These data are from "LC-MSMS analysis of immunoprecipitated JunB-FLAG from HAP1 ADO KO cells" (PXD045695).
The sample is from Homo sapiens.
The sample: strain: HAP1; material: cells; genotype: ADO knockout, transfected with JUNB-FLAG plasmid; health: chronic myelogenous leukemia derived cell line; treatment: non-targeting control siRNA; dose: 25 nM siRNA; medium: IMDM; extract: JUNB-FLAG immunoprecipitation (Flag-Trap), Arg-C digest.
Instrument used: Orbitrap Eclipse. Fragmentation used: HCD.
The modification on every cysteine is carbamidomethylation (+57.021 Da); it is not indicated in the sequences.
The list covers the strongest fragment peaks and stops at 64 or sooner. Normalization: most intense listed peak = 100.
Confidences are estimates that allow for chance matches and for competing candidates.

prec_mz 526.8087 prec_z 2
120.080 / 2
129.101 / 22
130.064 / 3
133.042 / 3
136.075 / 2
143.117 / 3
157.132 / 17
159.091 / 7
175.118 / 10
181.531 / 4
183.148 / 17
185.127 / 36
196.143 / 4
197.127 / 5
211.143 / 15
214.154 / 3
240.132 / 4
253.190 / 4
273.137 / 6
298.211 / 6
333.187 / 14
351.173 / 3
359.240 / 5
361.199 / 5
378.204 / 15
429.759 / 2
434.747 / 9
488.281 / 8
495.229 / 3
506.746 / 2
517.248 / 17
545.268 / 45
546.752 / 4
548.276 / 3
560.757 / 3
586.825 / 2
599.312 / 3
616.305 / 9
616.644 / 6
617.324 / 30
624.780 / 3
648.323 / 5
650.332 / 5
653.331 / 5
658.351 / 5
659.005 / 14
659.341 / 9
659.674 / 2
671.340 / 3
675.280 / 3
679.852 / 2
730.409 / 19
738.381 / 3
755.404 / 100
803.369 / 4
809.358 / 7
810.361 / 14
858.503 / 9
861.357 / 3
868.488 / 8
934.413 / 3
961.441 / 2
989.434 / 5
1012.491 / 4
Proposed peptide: ALLPLPDGTR, probability 99%
Modifications: none
Error: +0.2 ppm
Matched intensity: 51%
Bond coverage: 6 of 9
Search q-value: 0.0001
Protein: Growth factor receptor-bound protein 14 (GRB14, Q14449)
Neutral mass: 1051.603 Da
Residues whose order the peaks leave open: A1-L2, P6-D7, G8-T9
Fragment assignments: 157.132: a2 | 175.118: y1 | 183.148: int LP-CO | 185.127: b2 | 211.143: int LP | 273.137: y5^2 | 298.211: b3 | 333.187: y3 | 378.204: y7^2 | 434.747: y8^2 | 545.268: y5 | 658.351: y6 | 738.381: y7-NH3 | 755.404: y7 | 868.488: y8
Further peaks fit a co-eluting peptide: MKEREEMWQKIEELAR [z=4] - 359.240: y3 | 488.281: y4 | 617.324: y5 | 730.409: y6 | 803.369: b6 | 858.503: y7 | 934.413: b7